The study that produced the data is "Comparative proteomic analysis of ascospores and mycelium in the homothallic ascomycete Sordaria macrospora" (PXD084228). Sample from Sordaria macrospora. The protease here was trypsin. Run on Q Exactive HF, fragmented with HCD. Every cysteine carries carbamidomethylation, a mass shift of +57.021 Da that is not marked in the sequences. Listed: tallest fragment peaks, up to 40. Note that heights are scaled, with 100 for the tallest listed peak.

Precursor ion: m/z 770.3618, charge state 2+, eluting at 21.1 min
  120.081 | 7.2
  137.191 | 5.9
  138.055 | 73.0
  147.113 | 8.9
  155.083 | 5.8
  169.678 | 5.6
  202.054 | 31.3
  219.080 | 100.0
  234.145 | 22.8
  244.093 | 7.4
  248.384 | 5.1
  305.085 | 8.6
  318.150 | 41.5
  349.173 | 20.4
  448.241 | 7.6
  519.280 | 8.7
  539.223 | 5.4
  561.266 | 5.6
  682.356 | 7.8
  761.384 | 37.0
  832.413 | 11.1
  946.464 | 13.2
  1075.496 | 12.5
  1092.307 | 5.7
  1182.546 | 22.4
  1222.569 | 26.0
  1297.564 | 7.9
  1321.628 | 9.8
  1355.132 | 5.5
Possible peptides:
- AM(+15.99)VFENAGGQAVDSK, probability 99%
Mods: oxidation on M2; Theoretical neutral mass: 1538.7035 Da; Intensity explained: 64%; Source protein: Fructose-1,6-bisphosphatase (SMACR_03433, A0A8S8ZIH3); Species: Sordaria macrospora; Neutral mass: 1538.709 Da; Residues the ladder does not order: A1-M2, G8-Q10
Peaks accounted for: 219.080 [b2] | 318.150 [b3] | 761.384 [y8] | 1222.569 [y12] | 234.145 [y2] | 349.173 [y3] | 946.464 [y10] | 1075.496 [y11] | 832.413 [y9] | 1321.628 [y13] | 147.113 [y1] | 519.280 [y5] | 448.241 [y4] | 244.093 [EN internal] | 120.081 [imm(F)] | 155.083 [b2-CH4SO]